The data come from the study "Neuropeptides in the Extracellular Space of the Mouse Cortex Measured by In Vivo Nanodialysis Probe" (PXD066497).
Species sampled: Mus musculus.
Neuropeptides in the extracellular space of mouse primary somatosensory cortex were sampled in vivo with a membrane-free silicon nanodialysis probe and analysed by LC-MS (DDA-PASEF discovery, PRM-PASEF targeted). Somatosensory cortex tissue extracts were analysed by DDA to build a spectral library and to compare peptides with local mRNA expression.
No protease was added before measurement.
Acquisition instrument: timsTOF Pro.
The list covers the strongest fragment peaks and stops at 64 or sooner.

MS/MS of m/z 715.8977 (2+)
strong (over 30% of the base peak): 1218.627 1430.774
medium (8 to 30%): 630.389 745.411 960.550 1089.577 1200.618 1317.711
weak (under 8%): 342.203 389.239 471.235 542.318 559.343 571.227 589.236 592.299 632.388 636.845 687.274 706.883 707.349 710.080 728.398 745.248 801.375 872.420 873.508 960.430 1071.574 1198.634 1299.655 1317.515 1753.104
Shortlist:
  LVEESKDAGIRTL (99%)
Mods: none; Elemental formula: C61H107N17O22; Calculated mass: 1429.7777 Da; Explained intensity: 90%; Cleavages seen: 9 of 12; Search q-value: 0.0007; Protein's organism: Mus musculus
Peak annotations: 342.203 is b3 | 471.235 is b4 | 542.318 is y5-NH3 | 559.343 is y5 | 630.389 is y6 | 706.883 is precursor-H2O(2+) | 728.398 is y7-NH3 | 745.411 is y7 | 872.420 is b8 | 873.508 is y8 | 960.550 is y9 | 1071.574 is y10-H2O | 1089.577 is y10 | 1198.634 is b11 | 1200.618 is y11-H2O | 1218.627 is y11 | 1317.711 is y12 | 1430.774 is precursor